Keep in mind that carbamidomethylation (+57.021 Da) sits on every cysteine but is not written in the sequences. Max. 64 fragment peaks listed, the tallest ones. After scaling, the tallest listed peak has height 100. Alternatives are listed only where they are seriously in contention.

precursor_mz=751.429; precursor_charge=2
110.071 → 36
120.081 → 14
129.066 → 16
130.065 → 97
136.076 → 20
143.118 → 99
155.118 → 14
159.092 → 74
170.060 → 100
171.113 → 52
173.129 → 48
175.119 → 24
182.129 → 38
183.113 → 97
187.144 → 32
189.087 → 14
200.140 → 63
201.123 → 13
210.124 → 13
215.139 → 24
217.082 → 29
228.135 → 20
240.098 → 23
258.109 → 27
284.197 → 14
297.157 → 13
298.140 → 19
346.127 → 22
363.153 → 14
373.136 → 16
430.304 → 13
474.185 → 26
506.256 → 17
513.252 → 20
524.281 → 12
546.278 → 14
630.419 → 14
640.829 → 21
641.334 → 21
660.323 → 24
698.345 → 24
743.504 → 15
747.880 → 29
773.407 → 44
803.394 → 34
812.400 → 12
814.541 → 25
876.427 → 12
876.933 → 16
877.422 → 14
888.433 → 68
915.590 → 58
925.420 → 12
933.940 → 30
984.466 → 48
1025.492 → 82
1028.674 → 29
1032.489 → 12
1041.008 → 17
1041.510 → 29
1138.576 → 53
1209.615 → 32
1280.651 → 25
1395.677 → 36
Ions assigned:
y4	430.304
y6 +TV	630.419
y7 +L	743.504
y8 +A	814.541
y9 +T	915.590
y10 +L	1028.674
b2 +SE	217.082
b3 +E	346.127
b4 +Q	474.185
a2	189.087
Proposed peptide: SEEQLTALTVGILK
Posterior probability: 90%
PTMs: none | Chemical formula: C66H116N16O23 | Calculated mass: 1500.8399 Da | Intensity explained: 12% | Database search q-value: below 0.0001 | Protein match: Uncharacterized protein Rv2242 (Rv2242, P9WPH5) | Organism: Mycobacterium tuberculosis | Neutral mass: 1500.843 Da | Stretches of unproven order: S1-E2, T9-V10, G11-K14
Likely interfering peptide: AVLTDEQVDAALHDLNGWQR/3 at m/z 751.04, with b2 171.113, y1 175.119, b3 284.197, y4 546.278, y5 660.323, y6 773.407, y7 888.433, y8 1025.492, y9 1138.576, y10 1209.615, y11 1280.651, y12 1395.677

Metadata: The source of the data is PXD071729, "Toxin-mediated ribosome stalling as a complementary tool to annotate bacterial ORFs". Derived from Mycobacterium tuberculosis H37Rv. The digestion used trypsin. Data acquired on Orbitrap Eclipse.